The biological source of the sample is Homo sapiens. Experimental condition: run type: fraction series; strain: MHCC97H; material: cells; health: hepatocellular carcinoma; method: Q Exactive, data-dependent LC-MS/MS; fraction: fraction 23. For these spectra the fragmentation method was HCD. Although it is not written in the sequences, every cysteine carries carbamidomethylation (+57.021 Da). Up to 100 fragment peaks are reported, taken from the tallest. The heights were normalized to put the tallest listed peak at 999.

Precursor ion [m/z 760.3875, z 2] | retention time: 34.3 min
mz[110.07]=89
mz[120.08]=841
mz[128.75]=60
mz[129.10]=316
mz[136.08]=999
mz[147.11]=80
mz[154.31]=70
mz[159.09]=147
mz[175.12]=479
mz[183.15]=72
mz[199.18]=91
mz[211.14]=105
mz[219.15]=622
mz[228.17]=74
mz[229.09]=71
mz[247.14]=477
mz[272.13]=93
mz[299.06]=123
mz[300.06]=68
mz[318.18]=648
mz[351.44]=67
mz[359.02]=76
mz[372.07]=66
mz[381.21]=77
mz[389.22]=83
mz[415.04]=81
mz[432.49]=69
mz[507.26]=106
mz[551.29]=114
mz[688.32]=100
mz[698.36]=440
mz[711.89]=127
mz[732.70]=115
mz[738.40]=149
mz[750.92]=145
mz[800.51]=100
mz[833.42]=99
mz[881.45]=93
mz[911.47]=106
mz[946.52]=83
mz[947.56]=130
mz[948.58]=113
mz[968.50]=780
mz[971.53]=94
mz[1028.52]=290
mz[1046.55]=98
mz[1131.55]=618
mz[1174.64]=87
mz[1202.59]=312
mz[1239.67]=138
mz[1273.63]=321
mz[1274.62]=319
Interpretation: VFAAYGNVFSAFAR
Conf.: confident, 99%
Not ruled out: -
Precursor mass error: -1.0 ppm
Bond coverage: 9 of 13
From protein: WD repeat-containing protein 36 (WDR36, Q8NI36)
Protein's organism: Homo sapiens
Observed mass: 1518.760 Da
Residues the ladder does not order: V1-F2, N7-V8, S10-F12
Labelled peaks:
  120.08 F immonium
  136.08 Y immonium
  175.12 y1+
  219.15 a2+
  247.14 b2+
  318.18 b3+
  389.22 b4+
  551.29 y5+
  698.36 y6+
  911.47 y8+
  968.50 y9+
  1131.55 y10+
  1202.59 y11+
  1273.63 y12+
  1274.62 b12+